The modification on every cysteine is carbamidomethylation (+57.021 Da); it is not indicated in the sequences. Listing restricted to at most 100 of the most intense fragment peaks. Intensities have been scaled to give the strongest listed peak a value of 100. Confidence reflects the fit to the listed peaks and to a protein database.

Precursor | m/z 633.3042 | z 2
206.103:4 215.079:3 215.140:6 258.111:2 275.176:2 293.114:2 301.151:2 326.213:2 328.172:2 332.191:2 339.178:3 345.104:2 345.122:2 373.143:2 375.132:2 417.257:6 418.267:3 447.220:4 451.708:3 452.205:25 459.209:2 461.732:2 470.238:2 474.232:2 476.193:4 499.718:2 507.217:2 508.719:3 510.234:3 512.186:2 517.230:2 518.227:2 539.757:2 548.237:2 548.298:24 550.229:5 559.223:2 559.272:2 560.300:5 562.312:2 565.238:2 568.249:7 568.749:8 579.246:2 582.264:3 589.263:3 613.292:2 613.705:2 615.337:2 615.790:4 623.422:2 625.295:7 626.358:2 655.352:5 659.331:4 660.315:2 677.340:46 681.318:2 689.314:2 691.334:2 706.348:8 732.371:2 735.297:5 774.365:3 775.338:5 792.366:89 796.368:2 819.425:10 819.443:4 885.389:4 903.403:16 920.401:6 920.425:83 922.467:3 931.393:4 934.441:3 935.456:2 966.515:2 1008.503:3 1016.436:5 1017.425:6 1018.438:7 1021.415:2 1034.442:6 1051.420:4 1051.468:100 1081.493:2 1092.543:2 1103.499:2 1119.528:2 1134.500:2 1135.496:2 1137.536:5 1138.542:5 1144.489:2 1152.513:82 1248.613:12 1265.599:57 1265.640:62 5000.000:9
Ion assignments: y3 at 417.257, y4 at 548.298, y5 at 677.340, y5++ at 339.178, y6 at 792.366, y7 at 920.425, y8 at 1051.468, y9 at 1152.513, b2 at 215.140, b5 at 589.263, y5-H2O at 659.331, y5-NH3 at 660.315, y6-NH3 at 775.338, y7-NH3 at 903.403, y7-H2O++ at 451.708, y7-NH3++ at 452.205, y8-NH3 at 1034.442, y8-H2O++ at 517.230, y9-H2O at 1134.500, y9-NH3 at 1135.496, y9-NH3++ at 568.249, b3-H2O at 328.172, p at 1265.599, internal MQD at 375.132, y9-NH3++ isotope at 568.749
Ranked matches:
  LTMQDEMNKR (prob. 99%)
Modified residues: none
Elemental formula: C50H88N16O18S2
Precursor mass error: +2.7 ppm

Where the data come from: Biological source: Adineta vaga. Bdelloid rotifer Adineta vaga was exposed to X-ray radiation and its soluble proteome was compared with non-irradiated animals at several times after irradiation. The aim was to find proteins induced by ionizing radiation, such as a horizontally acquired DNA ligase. Recorded for this sample: material: whole animal soluble protein extract. The digesting enzyme was trypsin. Which instrument? timsTOF Pro.